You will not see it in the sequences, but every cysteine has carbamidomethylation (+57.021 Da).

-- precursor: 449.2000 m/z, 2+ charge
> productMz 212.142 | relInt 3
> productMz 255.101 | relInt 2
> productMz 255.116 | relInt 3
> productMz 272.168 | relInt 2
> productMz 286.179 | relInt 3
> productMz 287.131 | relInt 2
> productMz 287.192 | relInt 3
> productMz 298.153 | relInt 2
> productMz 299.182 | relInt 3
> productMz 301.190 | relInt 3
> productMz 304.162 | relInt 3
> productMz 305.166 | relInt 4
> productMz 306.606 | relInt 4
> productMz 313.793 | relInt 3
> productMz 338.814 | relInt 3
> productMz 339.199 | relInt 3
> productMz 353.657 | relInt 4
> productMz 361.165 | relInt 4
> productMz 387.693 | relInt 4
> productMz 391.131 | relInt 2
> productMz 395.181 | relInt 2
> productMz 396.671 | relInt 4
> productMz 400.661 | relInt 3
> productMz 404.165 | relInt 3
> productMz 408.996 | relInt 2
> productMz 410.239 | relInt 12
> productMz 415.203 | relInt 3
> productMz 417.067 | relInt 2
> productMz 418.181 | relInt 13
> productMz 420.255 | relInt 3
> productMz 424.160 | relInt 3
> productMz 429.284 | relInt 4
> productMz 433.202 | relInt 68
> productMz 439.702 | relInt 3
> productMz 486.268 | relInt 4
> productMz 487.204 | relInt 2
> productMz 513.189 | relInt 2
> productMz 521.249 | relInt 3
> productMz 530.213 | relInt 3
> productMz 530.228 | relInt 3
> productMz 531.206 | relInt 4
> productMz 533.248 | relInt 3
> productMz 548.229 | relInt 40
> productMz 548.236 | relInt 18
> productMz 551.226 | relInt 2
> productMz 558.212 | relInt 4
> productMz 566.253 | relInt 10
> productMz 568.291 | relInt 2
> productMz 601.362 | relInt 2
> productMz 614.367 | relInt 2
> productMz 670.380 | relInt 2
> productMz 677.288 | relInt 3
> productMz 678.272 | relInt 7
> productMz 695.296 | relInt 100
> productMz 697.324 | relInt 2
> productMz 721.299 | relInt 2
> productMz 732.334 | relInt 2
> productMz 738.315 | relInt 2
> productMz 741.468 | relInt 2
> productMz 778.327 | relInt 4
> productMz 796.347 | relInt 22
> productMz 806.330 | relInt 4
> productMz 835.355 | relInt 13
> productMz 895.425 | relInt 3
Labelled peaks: y2-17 287.13, y2 304.16, y3 433.20, y4-17 531.21, y4 548.23, y5-18 677.29, y5-17 678.27, y5 695.30, b6-18 732.33, y6-18 778.33, y6 796.35
Peptide call: TTFDERE
Est. probability: 99%
Modifications: none; Molecular formula: C37H56N10O16; Precursor mass error: -2.4 ppm; Matched intensity: 56%; Organism: Caulobacter vibrioides; Order not fixed by the main ion series: R6-E7

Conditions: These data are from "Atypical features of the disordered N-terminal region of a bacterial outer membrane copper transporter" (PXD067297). Origin (species): Caulobacter vibrioides NA1000. Conditions of this sample: strain: NA1000; medium: PYE. Proteins were cut into peptides with trypsin. Spectra from timsTOF Pro.